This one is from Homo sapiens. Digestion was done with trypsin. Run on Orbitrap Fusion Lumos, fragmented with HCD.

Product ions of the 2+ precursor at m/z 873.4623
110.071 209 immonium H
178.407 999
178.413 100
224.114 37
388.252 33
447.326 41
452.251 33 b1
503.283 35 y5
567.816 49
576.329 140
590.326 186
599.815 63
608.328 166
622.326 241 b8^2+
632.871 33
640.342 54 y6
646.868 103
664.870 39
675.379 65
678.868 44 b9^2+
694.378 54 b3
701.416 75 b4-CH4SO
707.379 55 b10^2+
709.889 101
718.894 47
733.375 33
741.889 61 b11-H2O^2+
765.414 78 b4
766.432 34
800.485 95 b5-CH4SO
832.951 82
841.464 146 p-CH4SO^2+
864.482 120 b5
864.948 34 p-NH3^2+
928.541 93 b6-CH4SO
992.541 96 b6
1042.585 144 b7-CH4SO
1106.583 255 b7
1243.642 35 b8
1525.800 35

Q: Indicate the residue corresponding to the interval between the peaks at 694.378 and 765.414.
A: A difference of 71.036 is observed; it matches alanine (A), residue mass 71.037.

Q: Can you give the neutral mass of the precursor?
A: The neutral mass is 1744.910 Da, from (m/z − 1.00728) × 2.

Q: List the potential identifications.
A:
* [TMTpro]-M[Oxidation]IEAVQNHIGSLN | almost certain, 99%

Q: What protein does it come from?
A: Thioredoxin reductase 1, cytoplasmic (TXNRD1, Q16881), residues 251 to 263.